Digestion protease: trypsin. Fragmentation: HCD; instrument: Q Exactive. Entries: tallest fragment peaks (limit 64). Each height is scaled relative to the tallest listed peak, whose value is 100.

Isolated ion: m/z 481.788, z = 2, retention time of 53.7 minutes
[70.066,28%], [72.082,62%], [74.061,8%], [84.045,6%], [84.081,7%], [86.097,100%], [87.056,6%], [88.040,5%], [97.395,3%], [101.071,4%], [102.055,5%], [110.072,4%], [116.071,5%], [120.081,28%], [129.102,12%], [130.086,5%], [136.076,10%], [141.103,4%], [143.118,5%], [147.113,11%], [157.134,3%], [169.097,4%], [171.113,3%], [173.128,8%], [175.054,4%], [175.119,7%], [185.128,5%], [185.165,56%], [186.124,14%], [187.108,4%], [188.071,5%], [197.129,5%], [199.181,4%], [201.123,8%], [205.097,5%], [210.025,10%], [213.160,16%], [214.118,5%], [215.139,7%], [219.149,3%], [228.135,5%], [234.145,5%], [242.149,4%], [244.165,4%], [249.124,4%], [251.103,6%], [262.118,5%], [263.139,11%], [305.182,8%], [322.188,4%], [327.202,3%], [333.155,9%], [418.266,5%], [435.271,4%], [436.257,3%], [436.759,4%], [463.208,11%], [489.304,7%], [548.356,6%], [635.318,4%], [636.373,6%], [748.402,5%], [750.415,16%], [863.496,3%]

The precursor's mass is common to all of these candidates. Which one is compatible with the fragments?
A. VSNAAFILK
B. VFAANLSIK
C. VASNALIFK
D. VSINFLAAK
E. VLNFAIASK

Chosen: E (VLNFAIASK). Matched b and y ions per candidate: 3 for A, 2 for B, 3 for C, 3 for D and 10 for E.

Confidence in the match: 99%
Peak identities:
mz,ion
86.097,imm. L/I
72.082,imm. V
185.165,a2+
120.081,imm. F
213.160,b2+
750.415,y7+
129.102,y1-H2O+
147.113,y1+
333.155,internal-NFA
305.182,y3+
201.123,y4-NH3++
84.081,imm. K-NH3
489.304,y5+
636.373,y6+
87.056,imm. N
185.128,internal-AI
262.118,internal-NF
418.266,y4+
228.135,internal-LN
234.145,y2+
130.086,y1-NH3+
863.496,y8+
327.202,b3+
157.134,internal-AI-CO